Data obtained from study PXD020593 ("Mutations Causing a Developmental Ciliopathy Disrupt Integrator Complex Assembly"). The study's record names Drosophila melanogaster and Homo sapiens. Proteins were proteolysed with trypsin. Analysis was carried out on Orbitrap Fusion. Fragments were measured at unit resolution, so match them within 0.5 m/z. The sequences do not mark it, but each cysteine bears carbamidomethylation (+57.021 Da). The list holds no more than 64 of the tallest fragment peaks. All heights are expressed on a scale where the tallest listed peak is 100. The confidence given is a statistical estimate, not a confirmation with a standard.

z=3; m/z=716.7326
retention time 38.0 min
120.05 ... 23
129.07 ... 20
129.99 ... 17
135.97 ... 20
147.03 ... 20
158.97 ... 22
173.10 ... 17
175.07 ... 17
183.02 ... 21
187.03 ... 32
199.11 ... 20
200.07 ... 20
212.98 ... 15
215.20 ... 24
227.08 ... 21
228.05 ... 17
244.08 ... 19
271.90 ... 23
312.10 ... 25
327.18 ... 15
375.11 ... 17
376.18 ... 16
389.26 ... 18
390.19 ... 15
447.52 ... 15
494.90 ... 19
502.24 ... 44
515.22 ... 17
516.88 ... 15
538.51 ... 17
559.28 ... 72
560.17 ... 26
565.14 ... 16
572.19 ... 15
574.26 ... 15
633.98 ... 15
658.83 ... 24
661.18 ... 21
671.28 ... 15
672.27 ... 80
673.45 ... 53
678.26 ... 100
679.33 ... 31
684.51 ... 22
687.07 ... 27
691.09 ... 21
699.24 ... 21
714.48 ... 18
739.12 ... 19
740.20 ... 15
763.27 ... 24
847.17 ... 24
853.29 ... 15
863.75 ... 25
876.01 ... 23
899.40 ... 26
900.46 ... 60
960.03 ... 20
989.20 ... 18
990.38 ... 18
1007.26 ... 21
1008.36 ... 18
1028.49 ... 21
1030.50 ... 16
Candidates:
- NVDHVLPMTLENLLGLTLR (99%)
Chemical formula: C95H162N26O28S
Observed mass: 2147.176 Da
Order taken from the database: N1-V5, P7-L10, N12-L13, T17-L18
Ion assignments: 175.07 = y(1)+; 389.26 = y(3)+; 502.24 = y(4)+; 515.22 = y(9)++; 559.28 = y(5)+; 560.17 = y(5)+ isotope; 565.14 = b(5)+; 672.27 = y(6)+; 678.26 = b(6)+; 679.33 = b(6)+ isotope; 739.12 = b(13)++; 899.40 = y(8)+; 1028.49 = y(9)+